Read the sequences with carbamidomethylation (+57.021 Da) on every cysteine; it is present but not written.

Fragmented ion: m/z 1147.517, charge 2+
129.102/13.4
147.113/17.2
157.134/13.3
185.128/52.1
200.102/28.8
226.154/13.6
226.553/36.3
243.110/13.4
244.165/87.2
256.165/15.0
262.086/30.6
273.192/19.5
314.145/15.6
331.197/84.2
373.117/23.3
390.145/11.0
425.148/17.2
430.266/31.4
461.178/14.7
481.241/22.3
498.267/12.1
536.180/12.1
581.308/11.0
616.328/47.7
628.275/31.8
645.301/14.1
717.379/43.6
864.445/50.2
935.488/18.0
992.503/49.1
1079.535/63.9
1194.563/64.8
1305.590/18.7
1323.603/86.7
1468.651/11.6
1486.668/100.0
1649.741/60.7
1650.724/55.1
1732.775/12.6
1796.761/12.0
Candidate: LAAQNM(ox)YYEDSGAFTGEVSPK
Conf.: 99%
Monoisotopic mass: 2293.0209 Da
Matched intensity: 88%
Bond coverage: 17 of 20
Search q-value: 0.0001
Species: Fervidobacterium pennivorans
Precursor neutral mass: 2293.019 Da
Fragment ions:
129.102/13.4 <y1-H2O>
147.113/17.2 <y1>
157.134/13.3 <a2>
185.128/52.1 <b2>
200.102/28.8 <internal AQ>
226.154/13.6 <y2-H2O>
226.553/36.3 <unknown>
243.110/13.4 <internal QN>
244.165/87.2 <y2>
256.165/15.0 <b3>
262.086/30.6 <internal NM(ox)>
273.192/19.5 <unknown>
314.145/15.6 <internal AQN>
331.197/84.2 <y3>
373.117/23.3 <unknown>
390.145/11.0 <internal QNM(ox)>
425.148/17.2 <internal NM(ox)Y>
430.266/31.4 <y4>
461.178/14.7 <internal AQNM(ox)>
481.241/22.3 <b5-NH3>
498.267/12.1 <b5>
536.180/12.1 <unknown>
581.308/11.0 <unknown>
616.328/47.7 <y6>
628.275/31.8 <b6-NH3>
645.301/14.1 <b6>
717.379/43.6 <y7>
864.445/50.2 <y8>
935.488/18.0 <y9>
992.503/49.1 <y10>
1079.535/63.9 <y11>
1194.563/64.8 <y12>
1305.590/18.7 <y13-H2O>
1323.603/86.7 <y13>
1468.651/11.6 <y14-H2O>
1486.668/100.0 <y14>
1649.741/60.7 <y15>
1650.724/55.1 <unknown>
1732.775/12.6 <y16-CH4SO>
1796.761/12.0 <y16>

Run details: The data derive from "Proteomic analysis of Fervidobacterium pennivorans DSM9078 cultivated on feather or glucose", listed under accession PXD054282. Biological source: Fervidobacterium pennivorans DSM 9078. Experimental condition: strain: DSM 9078; genome: CP003260. The protein sample was treated with trypsin for digestion. The peptides were measured on Orbitrap Exploris 480.